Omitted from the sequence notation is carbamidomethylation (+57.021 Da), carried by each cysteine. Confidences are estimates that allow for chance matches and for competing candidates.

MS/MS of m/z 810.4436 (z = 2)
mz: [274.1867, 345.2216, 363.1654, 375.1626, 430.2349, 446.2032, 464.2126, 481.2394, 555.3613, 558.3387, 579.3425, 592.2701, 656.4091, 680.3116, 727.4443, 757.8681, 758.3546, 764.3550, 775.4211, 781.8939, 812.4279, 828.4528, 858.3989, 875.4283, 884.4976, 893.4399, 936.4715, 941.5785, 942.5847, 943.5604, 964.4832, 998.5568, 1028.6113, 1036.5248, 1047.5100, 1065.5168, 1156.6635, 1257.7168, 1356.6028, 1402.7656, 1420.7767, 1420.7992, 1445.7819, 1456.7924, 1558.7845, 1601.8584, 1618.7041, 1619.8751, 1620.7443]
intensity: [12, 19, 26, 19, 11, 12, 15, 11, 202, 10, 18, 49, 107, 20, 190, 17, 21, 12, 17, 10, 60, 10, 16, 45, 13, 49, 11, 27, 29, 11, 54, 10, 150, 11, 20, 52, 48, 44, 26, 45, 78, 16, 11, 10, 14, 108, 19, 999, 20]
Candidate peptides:
* AQYTQSK[+86.0368]ATPLAVR, fairly high
Modifications: hydroxyisobutyrylation on K7; Calculated mass: 1618.8679 Da; Matched intensity: 81%; Bonds covered: 10 of 13; Organism: Mus musculus
Peak labels:
274.1867  y2
345.2216  y3
363.1654  b3
446.2032  b4-H2O
464.2126  b4
555.3613  y5
592.2701  b5
656.4091  y6
727.4443  y7
875.4283  b7-H2O
893.4399  b7
936.4715  a8
941.5785  y8
942.5847  y8 M+1
964.4832  b8
1028.6113  y9
1047.5100  b9-H2O
1065.5168  b9
1156.6635  y10
1257.7168  y11
1402.7656  y12-H2O
1420.7767  y12
1619.8751  p

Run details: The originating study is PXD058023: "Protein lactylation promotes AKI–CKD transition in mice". Species sampled: Mus musculus. Sample conditions: material: kidney. The protease here was trypsin. The measurements were made on timsTOF Pro. Fragment peaks have been charge-reduced to 1+ wherever their charge could be determined.